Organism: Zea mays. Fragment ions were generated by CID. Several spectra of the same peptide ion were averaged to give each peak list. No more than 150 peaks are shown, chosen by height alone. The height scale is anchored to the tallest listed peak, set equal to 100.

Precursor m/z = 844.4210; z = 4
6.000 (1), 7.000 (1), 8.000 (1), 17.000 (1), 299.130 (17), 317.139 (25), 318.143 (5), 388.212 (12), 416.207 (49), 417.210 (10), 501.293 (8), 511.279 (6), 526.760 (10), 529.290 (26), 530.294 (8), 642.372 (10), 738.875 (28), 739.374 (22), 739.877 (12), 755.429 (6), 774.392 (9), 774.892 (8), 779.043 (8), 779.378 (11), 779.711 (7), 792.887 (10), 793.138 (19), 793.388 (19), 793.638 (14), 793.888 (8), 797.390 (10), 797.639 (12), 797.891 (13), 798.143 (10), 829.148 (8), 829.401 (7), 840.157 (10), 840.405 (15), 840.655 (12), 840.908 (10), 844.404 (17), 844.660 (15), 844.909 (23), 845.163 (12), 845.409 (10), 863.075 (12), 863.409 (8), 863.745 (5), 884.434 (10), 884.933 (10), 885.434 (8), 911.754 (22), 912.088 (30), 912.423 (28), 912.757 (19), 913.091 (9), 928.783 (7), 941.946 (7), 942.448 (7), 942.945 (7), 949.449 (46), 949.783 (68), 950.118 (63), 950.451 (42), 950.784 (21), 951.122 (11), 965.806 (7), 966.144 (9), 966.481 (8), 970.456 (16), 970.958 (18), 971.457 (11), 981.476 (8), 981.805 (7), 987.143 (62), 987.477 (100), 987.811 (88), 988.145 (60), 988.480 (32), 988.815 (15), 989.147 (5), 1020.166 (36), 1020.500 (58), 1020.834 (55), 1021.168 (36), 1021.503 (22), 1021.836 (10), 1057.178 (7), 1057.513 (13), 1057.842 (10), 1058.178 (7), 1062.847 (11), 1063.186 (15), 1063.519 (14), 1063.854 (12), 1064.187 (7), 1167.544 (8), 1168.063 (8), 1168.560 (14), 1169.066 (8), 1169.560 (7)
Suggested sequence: TSQVIIM[+15.9949]NHPGQIGN[+0.9840]GYAPVLDC[+57.0215]HTSHIAVK
Certainty: very high
Calculated mass: 3373.6547 Da
Protein's organism: Zea mays
Stretches of unproven order: T1-S2, M7-H9, P10-I13, G16-Y17, P19-L21, C23-H24, T25-K31
Assigned peaks:
987.477: y27(3+)+i
987.811: y27(3+)+2i
949.783: y26(3+)+i
950.118: y26(3+)+2i
987.143: y27(3+)
988.145: y27(3+)+3i
416.207: b4
949.449: y26(3+)
950.451: y26(3+)+3i
912.088: y25(3+)+i
912.423: y25(3+)+2i
738.875: y13(2+)
529.290: b5
317.139: b3
844.909: prec(4+)+2i
911.754: y25(3+)
739.374: y13(2+)+i
912.757: y25(3+)+3i
970.958: y18(2+)+i
299.130: b3-H2O
844.404: prec(4+)
970.456: y18(2+)
840.405: prec-NH3(4+)+i
844.660: prec(4+)+i
1063.186: y29(3+)+i
1063.519: y29(3+)+2i
1168.560: y22(2+)+i
797.891: y29(4+)+2i
739.877: y13(2+)+2i
797.639: y29(4+)+i
388.212: a4
845.163: prec(4+)+3i
1063.854: y29(3+)+3i
840.655: prec-NH3(4+)+2i
779.378: y22(3+)+i
1062.847: y29(3+)
971.457: y18(2+)+2i
797.390: y29(4+)
526.760: y9(2+)
417.210: b4+i
798.143: y29(4+)+3i
840.908: prec-NH3(4+)+3i
840.157: prec-NH3(4+)
884.933: y16(2+)+i
884.434: y16(2+)
642.372: b6
774.392: y14(2+)
1168.063: y22(2+)
530.294: b5+i
885.434: y16(2+)+2i
1169.066: y22(2+)+2i
1167.544: y10
774.892: y14(2+)+i
501.293: a5
779.043: y22(3+)
779.711: y22(3+)+2i
942.448: y17(2+)+i
941.946: y17(2+)
1169.560: y22(2+)+3i
942.945: y17(2+)+2i
511.279: b5-H2O
755.429: y7
318.143: b3+i